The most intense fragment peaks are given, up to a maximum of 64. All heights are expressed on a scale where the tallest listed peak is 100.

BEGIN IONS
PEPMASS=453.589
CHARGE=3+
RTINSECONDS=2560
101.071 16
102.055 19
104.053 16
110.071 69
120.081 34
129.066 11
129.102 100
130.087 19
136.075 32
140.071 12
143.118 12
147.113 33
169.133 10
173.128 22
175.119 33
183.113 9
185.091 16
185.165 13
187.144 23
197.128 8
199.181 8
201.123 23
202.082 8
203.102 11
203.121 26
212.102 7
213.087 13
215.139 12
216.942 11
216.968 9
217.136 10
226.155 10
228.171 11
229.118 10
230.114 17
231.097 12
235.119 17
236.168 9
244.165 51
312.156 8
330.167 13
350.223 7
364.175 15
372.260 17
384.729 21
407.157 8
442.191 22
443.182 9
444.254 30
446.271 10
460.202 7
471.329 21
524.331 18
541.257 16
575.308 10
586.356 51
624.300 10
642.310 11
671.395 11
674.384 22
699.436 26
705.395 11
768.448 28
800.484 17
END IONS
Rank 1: QTTEVTLDVKPK
Conf.: almost certain
Explained intensity: 42%
Cleavages seen: 9 of 11
Residues the ladder does not order: Q1-T2, T3-E4
Peak assignments: 147.113 = y1, 244.165 = y2, 372.260 = y3, 471.329 = y4, 236.168 = y4^2, 586.356 = y5, 699.436 = y6, 350.223 = y6^2, 800.484 = y7, 230.114 = b2, 460.202 = b4, 129.102 = y1-H2O, 130.087 = y1-NH3, 226.155 = y2-H2O, 212.102 = b2-H2O, 213.087 = b2-NH3, 442.191 = b4-H2O, 541.257 = b5-H2O, 642.310 = b6-H2O, 101.071 = a1, 312.156 = TEV-H2O internal, 330.167 = TEV internal, 102.055 = E immonium

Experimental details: Digest: trypsin. MS2 spectra: HCD, acquired on Q Exactive HF-X.